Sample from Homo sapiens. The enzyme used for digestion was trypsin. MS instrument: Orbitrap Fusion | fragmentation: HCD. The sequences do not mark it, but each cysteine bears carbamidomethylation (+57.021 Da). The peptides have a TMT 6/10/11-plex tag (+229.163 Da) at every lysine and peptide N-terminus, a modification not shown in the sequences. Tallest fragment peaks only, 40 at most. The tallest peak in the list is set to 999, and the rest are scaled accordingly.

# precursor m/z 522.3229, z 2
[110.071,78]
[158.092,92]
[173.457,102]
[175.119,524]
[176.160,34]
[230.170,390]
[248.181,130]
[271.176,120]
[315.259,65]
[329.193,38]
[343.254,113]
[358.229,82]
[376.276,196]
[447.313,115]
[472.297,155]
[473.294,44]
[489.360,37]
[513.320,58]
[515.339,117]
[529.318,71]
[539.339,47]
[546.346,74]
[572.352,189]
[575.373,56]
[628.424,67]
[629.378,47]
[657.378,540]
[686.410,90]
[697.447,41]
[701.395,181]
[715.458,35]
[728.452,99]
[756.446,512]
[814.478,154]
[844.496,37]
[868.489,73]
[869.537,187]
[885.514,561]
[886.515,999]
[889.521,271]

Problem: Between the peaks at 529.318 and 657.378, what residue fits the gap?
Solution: Gap: 128.060 | Match: glutamine (Q) | Residue mass: 128.059

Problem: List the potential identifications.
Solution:
* LEGQVLR	99%

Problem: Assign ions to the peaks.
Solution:
158.092: y1-NH3
175.119: y1
230.170: cleaved tag
271.176: y2-NH3
315.259: a1
343.254: b1
472.297: b2
513.320: prec-H2O^2+
529.318: b3
572.352: y5
629.378: a4
657.378: b4
701.395: y6
728.452: a5
756.446: b5
869.537: b6

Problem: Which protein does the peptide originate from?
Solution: Leucine-rich repeat flightless-interacting protein 2 (LRRFIP2, Q9Y608), residues 654 to 660.